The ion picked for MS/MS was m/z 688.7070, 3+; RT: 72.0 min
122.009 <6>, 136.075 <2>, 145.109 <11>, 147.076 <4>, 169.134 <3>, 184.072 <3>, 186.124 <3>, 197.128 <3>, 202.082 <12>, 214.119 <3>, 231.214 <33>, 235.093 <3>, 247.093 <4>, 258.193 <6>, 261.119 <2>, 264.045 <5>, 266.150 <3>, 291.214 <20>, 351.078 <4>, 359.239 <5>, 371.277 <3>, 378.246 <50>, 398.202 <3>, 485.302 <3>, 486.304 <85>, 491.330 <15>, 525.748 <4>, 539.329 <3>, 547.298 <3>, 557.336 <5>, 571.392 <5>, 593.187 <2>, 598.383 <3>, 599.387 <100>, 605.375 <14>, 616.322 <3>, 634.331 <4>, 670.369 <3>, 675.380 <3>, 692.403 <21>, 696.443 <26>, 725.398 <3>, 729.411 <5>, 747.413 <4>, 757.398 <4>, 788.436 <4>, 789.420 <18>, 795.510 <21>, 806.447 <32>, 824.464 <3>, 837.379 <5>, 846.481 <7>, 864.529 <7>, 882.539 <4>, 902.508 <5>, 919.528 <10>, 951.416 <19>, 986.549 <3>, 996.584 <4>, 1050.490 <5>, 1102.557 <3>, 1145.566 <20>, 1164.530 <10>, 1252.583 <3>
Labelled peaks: y1 +K(itraq4) = 291.21 | y2 +S = 378.25 | y3 +I = 491.33 | y4 +N = 605.38 | y5 +S = 692.40 | y6 +N = 806.45 | y7 +L = 919.53 | b1 +(itraq4)-L = 258.19 | b2 +I = 371.28 | b3 +D = 486.30 | b4 +I = 599.39 | b5 +P = 696.44 | b6 +V = 795.51 | b7 +S = 882.54 | b8 +N = 996.58 | y5-NH3 = 675.38 | y6-H2O = 788.44 | y6-NH3 = 789.42 | y7-NH3 = 902.51 | y10-NH3 = 1252.58 | b7-H2O = 864.53 | a4 = 571.39 | internal PV-CO = 169.13 | internal SN-H2O = 184.07 | internal PV = 197.13 | internal SN = 202.08 | internal NC(mmts) = 264.05 | internal SNC(mmts) = 351.08 | internal PVSN = 398.20 | tag ion = 145.11
Call: (itraq4)-LIDIPVSNC(mmts)LNSNISK(itraq4) [firm, 99%]
Theoretical neutral mass: 2063.0999 Da
Precursor mass error: -0.3 ppm
Intensity explained: 72%
Bonds covered: 15 of 15
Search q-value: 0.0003
Residues whose order the peaks leave open: none

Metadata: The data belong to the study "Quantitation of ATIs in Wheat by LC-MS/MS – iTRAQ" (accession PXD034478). Organisms in this study: Triticum aestivum and Triticum turgidum subsp. durum. The sample: material: wholemeal flour (grain); extract: total extractable protein (50% 1-propanol, Tris-HCl, DTT), tryptic peptides; itraq mix: control cultivar (114, 116) and ATI-silenced line (115, 117). Digested with trypsin. MS instrument: Q Exactive HF.